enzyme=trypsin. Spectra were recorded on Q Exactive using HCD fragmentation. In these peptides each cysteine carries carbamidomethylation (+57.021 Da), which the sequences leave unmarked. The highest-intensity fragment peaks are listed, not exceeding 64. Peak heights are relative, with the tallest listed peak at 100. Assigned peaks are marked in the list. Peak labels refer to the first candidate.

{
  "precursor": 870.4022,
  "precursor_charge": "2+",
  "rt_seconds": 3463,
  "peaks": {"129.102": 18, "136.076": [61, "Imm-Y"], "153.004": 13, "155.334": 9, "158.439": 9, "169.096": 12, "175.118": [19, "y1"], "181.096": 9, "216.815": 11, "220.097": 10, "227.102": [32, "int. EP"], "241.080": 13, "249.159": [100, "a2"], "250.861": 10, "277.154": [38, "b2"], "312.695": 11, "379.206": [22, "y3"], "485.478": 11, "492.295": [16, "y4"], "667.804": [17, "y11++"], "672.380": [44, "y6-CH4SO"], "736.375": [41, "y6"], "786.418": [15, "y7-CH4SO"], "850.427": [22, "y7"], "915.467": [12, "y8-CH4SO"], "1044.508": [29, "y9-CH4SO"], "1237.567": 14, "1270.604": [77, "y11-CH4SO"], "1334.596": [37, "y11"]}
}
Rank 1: LYEPEEENPM[Oxidation]LGFR (confidence 0.99)
PTMs: oxidation on M10
Formula: C77H114N18O26S
Theoretical neutral mass: 1738.7872 Da
Precursor mass error: +1.5 ppm
Explained intensity: 80%
Bonds covered: 7 of 13
Measured neutral mass: 1738.790 Da
Order not fixed by the main ion series: L1-Y2, P4-E7, P9-M10, G12-F13